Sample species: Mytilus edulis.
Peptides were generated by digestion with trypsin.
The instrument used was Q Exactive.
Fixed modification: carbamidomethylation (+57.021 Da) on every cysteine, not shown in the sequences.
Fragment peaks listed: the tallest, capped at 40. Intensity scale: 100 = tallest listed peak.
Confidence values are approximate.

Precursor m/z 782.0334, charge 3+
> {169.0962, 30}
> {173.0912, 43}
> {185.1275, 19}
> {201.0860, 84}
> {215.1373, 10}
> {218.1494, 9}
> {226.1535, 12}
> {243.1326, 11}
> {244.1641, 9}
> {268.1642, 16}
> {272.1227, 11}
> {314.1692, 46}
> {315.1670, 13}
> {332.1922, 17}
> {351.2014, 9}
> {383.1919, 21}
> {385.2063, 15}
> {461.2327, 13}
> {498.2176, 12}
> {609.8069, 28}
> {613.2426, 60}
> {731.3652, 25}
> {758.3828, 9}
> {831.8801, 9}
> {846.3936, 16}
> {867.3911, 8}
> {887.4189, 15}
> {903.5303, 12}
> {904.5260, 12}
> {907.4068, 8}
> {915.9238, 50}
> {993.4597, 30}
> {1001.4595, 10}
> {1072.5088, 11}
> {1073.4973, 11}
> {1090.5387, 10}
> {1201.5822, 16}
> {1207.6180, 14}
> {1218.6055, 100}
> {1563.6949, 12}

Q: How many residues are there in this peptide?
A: The peptide has 22 residues.

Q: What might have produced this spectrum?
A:
  AELAEPAVDDDPKFN(+0.98)GNVENAK (confident)

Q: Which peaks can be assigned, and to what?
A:
* 1218.6055 = y11+
* 201.0860 = b2+
* 613.2426 = int. PAVDDD
* 915.9238 = y17++
* 314.1692 = b3+
* 173.0912 = a2+
* 169.0962 = int. PA
* 993.4597 = y9+
* 609.8069 = y11++
* 731.3652 = y7+
* 383.1919 = int. PAVD
* 185.1275 = int. LA
* 332.1922 = y3+
* 268.1642 = int. PAV
* 846.3936 = y8+
* 1201.5822 = y11-NH3+
* 385.2063 = b4+
* 315.1670 = y3-NH3+
* 461.2327 = y4+
* 498.2176 = int. PAVDD
* 1563.6949 = y14+
* 226.1535 = int. PK
* 1072.5088 = y20++
* 243.1326 = int. EL
* 215.1373 = int. EL-CO
* 831.8801 = y15++
* 218.1494 = y2+
* 907.4068 = y17-NH3++
* 867.3911 = y16++

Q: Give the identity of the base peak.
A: m/z 1218.6055: y11+, the last 11 residues (PKFNGNVENAK), charge 1+.

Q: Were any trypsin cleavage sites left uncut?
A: Count: 1. Location: after K13.